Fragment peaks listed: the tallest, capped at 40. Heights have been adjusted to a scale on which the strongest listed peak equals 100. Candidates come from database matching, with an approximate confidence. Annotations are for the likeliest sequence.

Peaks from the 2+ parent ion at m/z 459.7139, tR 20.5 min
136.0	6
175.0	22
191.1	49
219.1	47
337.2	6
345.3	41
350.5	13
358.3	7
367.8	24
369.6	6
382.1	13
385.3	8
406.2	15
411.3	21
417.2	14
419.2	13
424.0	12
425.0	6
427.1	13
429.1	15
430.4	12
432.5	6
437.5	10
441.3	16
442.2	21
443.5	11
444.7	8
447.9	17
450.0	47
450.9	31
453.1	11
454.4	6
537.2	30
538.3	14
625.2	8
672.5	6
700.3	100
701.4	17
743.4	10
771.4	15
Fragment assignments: 406.2 y3 +VC[Carbamidomethyl]K, 537.2 y4 +M, 700.3 y5 +Y, 771.4 y6 +A, 219.1 b2 +FA, 382.1 b3 +Y, 191.1 a2, 136.0 Imm-Y, 538.3 y4 isotope, 701.4 y5 isotope
Potential peptides:
  FAYMVC[Carbamidomethyl]K 0.95
Modified residues: carbamidomethylation on C6
Formula: C42H63N9O10S2
Precursor error: -0.7 ppm
Organism: Trypanosoma brucei
Residues the ladder does not order: V5-K7

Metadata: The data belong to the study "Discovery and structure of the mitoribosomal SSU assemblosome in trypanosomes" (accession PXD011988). The material is from Trypanosoma brucei brucei TREU927. Protease: trypsin. Acquired on LTQ Orbitrap Elite. Fragment masses are of low resolution, good to about 0.5 m/z.